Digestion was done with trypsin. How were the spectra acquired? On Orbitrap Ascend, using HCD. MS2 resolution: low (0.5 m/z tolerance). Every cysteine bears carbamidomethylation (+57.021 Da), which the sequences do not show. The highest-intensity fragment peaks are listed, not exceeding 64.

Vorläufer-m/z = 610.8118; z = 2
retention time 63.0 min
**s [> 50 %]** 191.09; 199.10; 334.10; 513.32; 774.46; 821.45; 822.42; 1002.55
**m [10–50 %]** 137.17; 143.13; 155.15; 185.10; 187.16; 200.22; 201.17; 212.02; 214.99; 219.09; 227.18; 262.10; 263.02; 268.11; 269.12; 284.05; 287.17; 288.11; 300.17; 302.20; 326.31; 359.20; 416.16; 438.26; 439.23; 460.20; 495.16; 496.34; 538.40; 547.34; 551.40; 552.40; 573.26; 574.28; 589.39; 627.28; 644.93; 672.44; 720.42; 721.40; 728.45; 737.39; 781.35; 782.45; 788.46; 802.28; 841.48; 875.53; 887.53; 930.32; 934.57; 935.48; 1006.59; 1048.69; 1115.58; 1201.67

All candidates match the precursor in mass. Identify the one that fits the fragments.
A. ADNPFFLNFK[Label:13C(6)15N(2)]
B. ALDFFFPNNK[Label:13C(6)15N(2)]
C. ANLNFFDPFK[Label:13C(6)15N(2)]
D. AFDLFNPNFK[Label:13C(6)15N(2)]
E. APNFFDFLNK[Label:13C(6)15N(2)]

D

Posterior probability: 0.99
Ions assigned: y1 at 155.15 | y2 at 302.20 | y3 at 416.16 | y4 at 513.32 | y5 at 627.28 | y6 at 774.46 | y7 at 887.53 | y8 at 1002.55 | b2 at 219.09 | b3 at 334.10 | y1-H2O at 137.17 | y4-NH3 at 496.34 | b2-H2O at 201.17 | b7-NH3 at 788.46 | a2 at 191.09